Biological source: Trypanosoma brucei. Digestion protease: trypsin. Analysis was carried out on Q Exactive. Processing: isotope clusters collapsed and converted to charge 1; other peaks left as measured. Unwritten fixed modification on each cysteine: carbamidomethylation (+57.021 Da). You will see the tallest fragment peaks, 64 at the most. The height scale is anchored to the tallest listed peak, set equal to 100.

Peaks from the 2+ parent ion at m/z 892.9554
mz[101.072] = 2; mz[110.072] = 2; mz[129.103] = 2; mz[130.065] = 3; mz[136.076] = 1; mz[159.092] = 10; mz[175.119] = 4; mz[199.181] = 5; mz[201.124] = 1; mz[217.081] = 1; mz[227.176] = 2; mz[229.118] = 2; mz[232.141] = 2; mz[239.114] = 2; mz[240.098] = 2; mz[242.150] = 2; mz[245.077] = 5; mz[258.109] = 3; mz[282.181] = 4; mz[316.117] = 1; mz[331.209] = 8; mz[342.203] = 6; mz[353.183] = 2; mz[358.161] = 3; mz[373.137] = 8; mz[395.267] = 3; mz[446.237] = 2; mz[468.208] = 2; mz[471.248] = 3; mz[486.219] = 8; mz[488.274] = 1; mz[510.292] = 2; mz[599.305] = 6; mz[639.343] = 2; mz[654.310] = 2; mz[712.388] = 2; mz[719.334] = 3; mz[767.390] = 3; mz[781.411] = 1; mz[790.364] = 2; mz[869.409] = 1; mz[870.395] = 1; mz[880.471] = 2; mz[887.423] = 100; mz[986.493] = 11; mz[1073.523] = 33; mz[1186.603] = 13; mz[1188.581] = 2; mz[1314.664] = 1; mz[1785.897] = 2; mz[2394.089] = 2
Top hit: LLDEQLSVPAGSEDVGR
Conf.: secure
Could also be: -
Precursor mass error: +0.6 ppm
Backbone bonds with an ion: 13 of 16
Species: Trypanosoma brucei
Neutral mass: 1783.896 Da
Stretches of unproven order: G11-E13
Interpreted peaks: y1 175.12; y2 232.14; y3 331.21; y4 446.24; y7 719.33; y8 790.36; y9 887.42; y10 986.49; y11 1073.52; y12 1186.60; y13 1314.66; b2 227.18; b3 342.20; b4 471.25; b5 599.31; b6 712.39; y9-H2O 869.41; y9-NH3 870.40; b7-H2O 781.41; a2 199.18; int LS 201.12; int SE 217.08; int LD 229.12; int EQ-H2O 240.10; int QL 242.15; int DE 245.08; int EQ 258.11; int LDE 358.16; int DEQ 373.14; int LDEQ 486.22; Q immonium 101.07